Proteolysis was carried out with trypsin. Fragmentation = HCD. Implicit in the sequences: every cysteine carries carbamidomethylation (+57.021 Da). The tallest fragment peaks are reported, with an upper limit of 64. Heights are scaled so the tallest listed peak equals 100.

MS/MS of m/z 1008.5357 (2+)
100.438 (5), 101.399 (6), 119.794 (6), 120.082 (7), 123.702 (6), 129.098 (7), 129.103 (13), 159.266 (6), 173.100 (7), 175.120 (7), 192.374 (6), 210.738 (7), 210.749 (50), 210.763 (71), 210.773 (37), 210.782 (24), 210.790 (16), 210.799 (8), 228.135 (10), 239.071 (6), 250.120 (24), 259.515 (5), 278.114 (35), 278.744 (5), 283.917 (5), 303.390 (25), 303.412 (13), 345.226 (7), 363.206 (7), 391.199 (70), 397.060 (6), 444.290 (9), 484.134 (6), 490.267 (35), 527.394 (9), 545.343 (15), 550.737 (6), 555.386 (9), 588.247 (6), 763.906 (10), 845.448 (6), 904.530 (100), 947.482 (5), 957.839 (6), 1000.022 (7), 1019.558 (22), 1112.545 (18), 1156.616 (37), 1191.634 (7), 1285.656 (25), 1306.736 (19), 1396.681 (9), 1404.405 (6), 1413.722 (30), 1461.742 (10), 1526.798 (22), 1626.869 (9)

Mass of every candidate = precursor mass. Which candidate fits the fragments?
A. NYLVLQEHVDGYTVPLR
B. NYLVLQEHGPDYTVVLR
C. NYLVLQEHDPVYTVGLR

C; NYLVLQEHDPVYTVGLR. The b and y ions that match come to 10 for A, 10 for B and 15 for C.

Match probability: 99%
Peak annotations: {"y_1": 175.12, "a_2": 250.12, "b_2": 278.11, "y_3": 345.23, "a_3": 363.21, "b_3": 391.20, "y_4": 444.29, "b_4": 490.27, "y_5": 545.34, "y_13 2+": 763.91, "y_8": 904.53, "precursor-NH3 2+": 1000.02, "y_9": 1019.56, "b_9": 1112.55, "y_10": 1156.62, "y_11": 1285.66, "y_12-NH3": 1396.68, "y_12": 1413.72, "y_13": 1526.80}